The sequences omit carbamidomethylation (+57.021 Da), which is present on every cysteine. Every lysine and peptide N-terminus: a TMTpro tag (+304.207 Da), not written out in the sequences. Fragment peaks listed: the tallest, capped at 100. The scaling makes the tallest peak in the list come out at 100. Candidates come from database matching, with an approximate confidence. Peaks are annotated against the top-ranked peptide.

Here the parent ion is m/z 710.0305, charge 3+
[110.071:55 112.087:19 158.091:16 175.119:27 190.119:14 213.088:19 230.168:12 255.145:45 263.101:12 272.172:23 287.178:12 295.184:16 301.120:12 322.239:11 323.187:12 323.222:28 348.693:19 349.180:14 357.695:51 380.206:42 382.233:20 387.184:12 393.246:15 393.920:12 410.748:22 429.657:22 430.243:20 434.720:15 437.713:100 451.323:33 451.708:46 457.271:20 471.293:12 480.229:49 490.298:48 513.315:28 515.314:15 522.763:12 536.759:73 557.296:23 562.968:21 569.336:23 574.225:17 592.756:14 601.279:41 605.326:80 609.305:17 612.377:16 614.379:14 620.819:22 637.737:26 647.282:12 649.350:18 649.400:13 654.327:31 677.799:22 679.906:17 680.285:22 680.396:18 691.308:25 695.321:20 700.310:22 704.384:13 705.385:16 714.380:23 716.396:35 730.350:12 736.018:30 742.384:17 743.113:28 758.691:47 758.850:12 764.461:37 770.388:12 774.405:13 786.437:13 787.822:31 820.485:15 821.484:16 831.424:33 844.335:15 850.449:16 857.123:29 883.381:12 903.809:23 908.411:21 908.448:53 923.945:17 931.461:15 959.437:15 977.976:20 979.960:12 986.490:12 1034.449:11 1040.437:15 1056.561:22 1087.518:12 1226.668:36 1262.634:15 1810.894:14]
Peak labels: 175.119 y1 +R, 272.172 y2 +P, 513.315 y5 +AGI, 612.377 y6 +V, 1056.561 y10, 1226.668 y12 +GI, 490.298 b2 +GQ, 605.326 b3 +D, 742.384 b4 +H, 451.708 b5²⁺ +C, 959.437 b6 +G, 480.229 b6²⁺, 536.759 b7²⁺ +I, 601.279 b8²⁺ +E, 758.850 b11²⁺ +SEV, 158.091 y1-NH3, 255.145 y2-NH3, 700.310 b10-H2O²⁺, 714.380 a4, 387.184 internal-GIES, 110.071 Imm-H, 112.087 Imm-R-NH3
Candidate peptides:
#1 GQDHCGIESEVVAGIPR 99%
Monoisotopic mass: 2127.0703 Da
Bonds covered: 11 of 16
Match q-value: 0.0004
Protein: Cathepsin B (CTSB, P07858)
Position in protein: 315-331
Protein's organism: Homo sapiens
Measured neutral mass: 2127.070 Da

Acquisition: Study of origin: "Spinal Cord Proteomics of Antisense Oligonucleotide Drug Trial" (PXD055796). Source species: Homo sapiens. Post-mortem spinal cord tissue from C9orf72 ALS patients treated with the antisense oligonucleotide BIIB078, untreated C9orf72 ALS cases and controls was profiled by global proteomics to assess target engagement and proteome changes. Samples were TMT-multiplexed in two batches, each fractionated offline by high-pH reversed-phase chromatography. Peptides were produced with trypsin as the protease. Fragment spectra were generated by HCD and measured on Orbitrap Astral.